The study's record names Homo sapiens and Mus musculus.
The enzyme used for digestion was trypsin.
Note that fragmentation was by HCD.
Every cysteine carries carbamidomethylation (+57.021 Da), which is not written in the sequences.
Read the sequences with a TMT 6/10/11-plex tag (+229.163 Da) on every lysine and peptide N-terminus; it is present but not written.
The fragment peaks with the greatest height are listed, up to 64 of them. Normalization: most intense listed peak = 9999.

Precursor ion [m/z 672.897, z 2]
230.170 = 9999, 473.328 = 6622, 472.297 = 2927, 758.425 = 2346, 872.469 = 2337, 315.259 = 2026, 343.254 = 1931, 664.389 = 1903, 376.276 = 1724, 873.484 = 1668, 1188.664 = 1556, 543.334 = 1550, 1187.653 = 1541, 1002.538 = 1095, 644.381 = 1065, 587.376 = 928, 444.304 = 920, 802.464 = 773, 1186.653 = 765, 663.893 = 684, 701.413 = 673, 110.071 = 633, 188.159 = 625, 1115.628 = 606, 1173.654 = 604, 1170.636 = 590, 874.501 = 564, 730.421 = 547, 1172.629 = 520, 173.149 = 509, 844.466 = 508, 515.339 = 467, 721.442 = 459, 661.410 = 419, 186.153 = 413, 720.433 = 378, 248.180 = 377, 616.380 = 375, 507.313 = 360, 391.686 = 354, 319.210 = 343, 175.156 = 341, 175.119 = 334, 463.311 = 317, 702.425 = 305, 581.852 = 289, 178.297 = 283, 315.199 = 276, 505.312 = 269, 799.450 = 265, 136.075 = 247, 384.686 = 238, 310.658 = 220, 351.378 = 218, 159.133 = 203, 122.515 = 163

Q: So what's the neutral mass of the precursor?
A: 1343.779 Da, the result of (m/z minus 1.00728) times 2.

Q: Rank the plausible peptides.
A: LEATNNPK (99%)

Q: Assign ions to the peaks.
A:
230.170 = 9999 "cleaved tag", 473.328 = 6622 "y2", 472.297 = 2927 "b2", 758.425 = 2346 "b5", 872.469 = 2337 "b6", 315.259 = 2026 "a1", 343.254 = 1931 "b1", 664.389 = 1903 "parent-NH3^2", 376.276 = 1724 "y1", 873.484 = 1668 "unknown", 1188.664 = 1556 "unknown", 543.334 = 1550 "b3", 1187.653 = 1541 "unknown", 1002.538 = 1095 "y7", 644.381 = 1065 "b4", 587.376 = 928 "y3", 444.304 = 920 "a2", 802.464 = 773 "y5", 1186.653 = 765 "unknown", 663.893 = 684 "parent-H2O^2", 701.413 = 673 "y4", 110.071 = 633 "unknown", 188.159 = 625 "unknown", 1115.628 = 606 "unknown", 1173.654 = 604 "unknown", 1170.636 = 590 "unknown", 874.501 = 564 "unknown", 730.421 = 547 "unknown", 1172.629 = 520 "unknown", 173.149 = 509 "unknown", 844.466 = 508 "unknown", 515.339 = 467 "a3", 721.442 = 459 "unknown", 661.410 = 419 "unknown", 186.153 = 413 "unknown", 720.433 = 378 "unknown", 248.180 = 377 "unknown", 616.380 = 375 "unknown", 507.313 = 360 "unknown", 391.686 = 354 "unknown", 319.210 = 343 "unknown", 175.156 = 341 "unknown", 175.119 = 334 "unknown", 463.311 = 317 "unknown", 702.425 = 305 "unknown", 581.852 = 289 "unknown", 178.297 = 283 "unknown", 315.199 = 276 "unknown", 505.312 = 269 "unknown", 799.450 = 265 "unknown", 136.075 = 247 "unknown", 384.686 = 238 "unknown", 310.658 = 220 "unknown", 351.378 = 218 "unknown", 159.133 = 203 "unknown", 122.515 = 163 "unknown"

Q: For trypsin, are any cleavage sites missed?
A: Zero.

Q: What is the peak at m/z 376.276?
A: The signal at m/z 376.276 corresponds to y1, namely the last residue (K), charge 1+.

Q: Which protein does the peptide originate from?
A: Leucine-rich repeat neuronal protein 1 (LRRN1, Q6UXK5, Homo sapiens), residues 317 to 324 (other genes whose proteins hold it: 1).

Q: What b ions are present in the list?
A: b1, b2, b3, b4, b5 and b6.